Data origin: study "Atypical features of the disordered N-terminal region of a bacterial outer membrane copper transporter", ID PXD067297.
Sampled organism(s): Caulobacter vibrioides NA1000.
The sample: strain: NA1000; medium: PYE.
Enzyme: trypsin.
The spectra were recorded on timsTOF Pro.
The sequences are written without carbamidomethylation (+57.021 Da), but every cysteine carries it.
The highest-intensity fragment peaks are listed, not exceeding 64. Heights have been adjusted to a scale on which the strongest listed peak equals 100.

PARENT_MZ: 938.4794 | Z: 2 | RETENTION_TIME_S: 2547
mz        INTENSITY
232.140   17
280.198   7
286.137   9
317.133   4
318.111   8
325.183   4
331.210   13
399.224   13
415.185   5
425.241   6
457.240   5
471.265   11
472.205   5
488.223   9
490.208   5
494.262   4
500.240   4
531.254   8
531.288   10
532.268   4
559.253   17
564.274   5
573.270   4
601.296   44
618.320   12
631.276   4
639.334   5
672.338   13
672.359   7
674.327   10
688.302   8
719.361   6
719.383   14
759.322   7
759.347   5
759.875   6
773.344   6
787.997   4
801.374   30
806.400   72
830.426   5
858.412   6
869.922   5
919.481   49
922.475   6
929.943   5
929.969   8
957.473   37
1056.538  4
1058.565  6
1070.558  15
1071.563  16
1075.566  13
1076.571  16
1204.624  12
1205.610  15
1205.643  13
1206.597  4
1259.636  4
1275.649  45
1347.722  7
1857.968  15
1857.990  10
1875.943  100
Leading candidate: IAVDMAAEGVISTSEAVGR (prob. 0.99)
Chemical formula: C78H134N22O29S
Matched intensity: 66%
Organism: Caulobacter vibrioides
Order taken from the database: I1-D4, M5-A6, E15-A16, G18-R19
Matched peaks: 232.140 y2 | 318.111 int DMA | 331.210 y3 | 399.224 b4 | 531.288 y5 | 601.296 b6 | 618.320 y6 | 672.338 b7 | 719.361 y7 | 801.374 b8 | 806.400 y8 | 858.412 b9 | 919.481 y9 | 929.969 precursor-NH3++ | 957.473 b10 | 1058.565 y11-NH3 | 1070.558 b11 | 1071.563 b11 isotope | 1075.566 y11 | 1076.571 y11 isotope | 1204.624 y12 | 1275.649 y13 | 1875.943 precursor